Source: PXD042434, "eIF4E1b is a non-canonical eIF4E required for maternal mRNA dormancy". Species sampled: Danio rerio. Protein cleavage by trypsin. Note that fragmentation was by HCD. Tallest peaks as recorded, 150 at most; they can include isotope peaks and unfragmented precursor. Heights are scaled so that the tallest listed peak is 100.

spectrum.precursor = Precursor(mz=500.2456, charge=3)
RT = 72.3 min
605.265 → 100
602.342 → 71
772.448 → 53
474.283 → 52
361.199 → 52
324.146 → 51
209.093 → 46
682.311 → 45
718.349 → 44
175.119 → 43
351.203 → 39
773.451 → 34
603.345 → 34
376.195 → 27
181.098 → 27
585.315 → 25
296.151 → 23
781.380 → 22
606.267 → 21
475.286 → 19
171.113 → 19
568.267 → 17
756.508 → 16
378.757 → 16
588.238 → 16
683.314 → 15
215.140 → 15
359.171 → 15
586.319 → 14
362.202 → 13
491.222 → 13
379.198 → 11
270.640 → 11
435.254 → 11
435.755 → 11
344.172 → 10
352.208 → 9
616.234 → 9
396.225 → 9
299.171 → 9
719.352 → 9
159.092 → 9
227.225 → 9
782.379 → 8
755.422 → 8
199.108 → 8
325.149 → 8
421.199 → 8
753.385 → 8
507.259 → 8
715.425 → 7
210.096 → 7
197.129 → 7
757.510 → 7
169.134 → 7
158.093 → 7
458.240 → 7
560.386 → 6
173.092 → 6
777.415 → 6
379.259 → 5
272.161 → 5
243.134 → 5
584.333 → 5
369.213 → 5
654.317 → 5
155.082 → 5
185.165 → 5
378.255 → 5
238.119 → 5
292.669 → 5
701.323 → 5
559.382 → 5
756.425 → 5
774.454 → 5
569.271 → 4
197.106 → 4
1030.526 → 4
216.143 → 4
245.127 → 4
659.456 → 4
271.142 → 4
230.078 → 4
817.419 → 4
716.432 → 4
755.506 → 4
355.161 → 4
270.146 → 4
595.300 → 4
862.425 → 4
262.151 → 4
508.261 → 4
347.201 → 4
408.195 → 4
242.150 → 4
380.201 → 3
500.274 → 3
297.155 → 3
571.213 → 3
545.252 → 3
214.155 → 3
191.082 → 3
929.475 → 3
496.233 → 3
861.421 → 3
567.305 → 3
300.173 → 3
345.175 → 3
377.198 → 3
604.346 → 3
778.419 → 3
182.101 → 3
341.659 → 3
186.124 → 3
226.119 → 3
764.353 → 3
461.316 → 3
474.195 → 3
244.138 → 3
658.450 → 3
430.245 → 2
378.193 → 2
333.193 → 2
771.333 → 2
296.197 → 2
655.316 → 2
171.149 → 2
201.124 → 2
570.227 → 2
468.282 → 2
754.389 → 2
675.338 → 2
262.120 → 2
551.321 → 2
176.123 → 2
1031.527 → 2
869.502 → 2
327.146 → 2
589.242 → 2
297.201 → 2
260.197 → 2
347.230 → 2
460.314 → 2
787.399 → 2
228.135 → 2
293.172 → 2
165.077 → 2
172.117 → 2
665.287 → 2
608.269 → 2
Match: HWPFNVINDNSR
Est. probability: 99%
Alternative assignments: nothing close
PTMs: none; Formula: C67H95N21O19; Calculated monoisotopic mass: 1497.7113 Da; Precursor mass error: +2.4 ppm; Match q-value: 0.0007; Protein match: Heat shock cognate 71 kDa protein (hspa8, Q90473); Protein positions: 89-100; Species: Danio rerio
Annotation: 158.093 is y1-NH3; 159.092 is immonium W; 175.119 is y1; 176.123 is y1 M+1; 245.127 is y2-NH3; 262.151 is y2; 296.151 is a2; 297.155 is a2 M+1; 324.146 is b2; 325.149 is b2 M+1; 341.659 is b5(2+); 359.171 is y3-NH3; 376.195 is y3; 377.198 is y3 M+1; 421.199 is b3; 458.240 is PFNV internal; 474.195 is y4-NH3; 491.222 is y4; 545.252 is WPFN internal; 568.267 is b4; 569.271 is b4 M+1; 588.238 is y5-NH3; 589.242 is y5-NH3 M+1; 605.265 is y5; 606.267 is y5 M+1; 654.317 is a5; 655.316 is a5 M+1; 665.287 is b5-NH3; 682.311 is b5; 683.314 is b5 M+1; 701.323 is y6-NH3; 718.349 is y6; 719.352 is y6 M+1; 753.385 is a6; 754.389 is a6 M+1; 764.353 is b6-NH3; 781.380 is b6; 782.379 is b6 M+1; 817.419 is y7